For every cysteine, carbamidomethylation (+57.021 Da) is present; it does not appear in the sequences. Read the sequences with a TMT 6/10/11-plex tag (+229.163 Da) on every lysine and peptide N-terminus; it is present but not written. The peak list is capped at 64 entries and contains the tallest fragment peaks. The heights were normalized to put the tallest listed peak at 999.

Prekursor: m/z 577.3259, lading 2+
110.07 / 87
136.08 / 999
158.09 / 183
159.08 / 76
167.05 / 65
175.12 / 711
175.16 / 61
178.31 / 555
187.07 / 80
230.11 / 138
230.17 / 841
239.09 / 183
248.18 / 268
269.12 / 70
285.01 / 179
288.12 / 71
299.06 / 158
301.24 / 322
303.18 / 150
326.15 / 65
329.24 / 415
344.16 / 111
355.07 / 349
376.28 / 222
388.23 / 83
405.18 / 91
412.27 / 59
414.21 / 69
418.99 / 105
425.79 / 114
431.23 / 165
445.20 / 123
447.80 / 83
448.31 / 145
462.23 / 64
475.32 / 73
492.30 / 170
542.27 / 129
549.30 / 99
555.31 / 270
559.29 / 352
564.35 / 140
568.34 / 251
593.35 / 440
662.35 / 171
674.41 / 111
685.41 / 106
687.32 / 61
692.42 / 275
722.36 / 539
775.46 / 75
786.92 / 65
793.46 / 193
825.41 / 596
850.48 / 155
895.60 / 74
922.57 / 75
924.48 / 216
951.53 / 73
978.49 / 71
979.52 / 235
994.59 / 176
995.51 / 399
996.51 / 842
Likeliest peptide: VYTVTGER
Certainty: near certain
Elemental formula: C48[13C]4H85N12[15N]O16
Calculated mass: 1152.6342 Da
Bond coverage: 7 of 7
Annotation: imm. Y at 136.08, y1-NH3+ at 158.09, y1+ at 175.12, cleaved tag at 230.17, TGE internal at 288.12, a1+ at 301.24, b1+ at 329.24, y3-NH3+ at 344.16, y4-NH3+ at 445.20, y4+ at 462.23, b2+ at 492.30, b3+ at 593.35, y6+ at 662.35, b4-H2O+ at 674.41, b4+ at 692.42, b5-H2O+ at 775.46, b5+ at 793.46, y7+ at 825.41, b6+ at 850.48, a7+ at 951.53, b7+ at 979.52

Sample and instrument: Sample species: Arabidopsis thaliana. The proteins had been digested by trypsin. The mass spectrometer used was Orbitrap Fusion Lumos, with HCD as the fragmentation method.